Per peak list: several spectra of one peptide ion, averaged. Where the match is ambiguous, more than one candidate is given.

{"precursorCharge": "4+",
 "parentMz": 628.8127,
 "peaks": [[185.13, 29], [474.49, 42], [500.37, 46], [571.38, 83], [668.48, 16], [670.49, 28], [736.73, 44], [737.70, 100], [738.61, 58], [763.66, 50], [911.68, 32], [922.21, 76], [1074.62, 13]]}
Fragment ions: {"571.38": "y5", "922.21": "b16^2", "763.66": "b13^2", "500.37": "y4", "670.49": "y6", "1074.62": "y10"}
Ranking:
#1 KVDWVLLDNFHASMADVASEHK (confidence 0.60)
#2 another sequence or form (confidence 0.40)

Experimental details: In terms of species, the sample is from Zea mays. The experiment used HCD for fragmentation. MS2 resolution: low (0.5 m/z tolerance).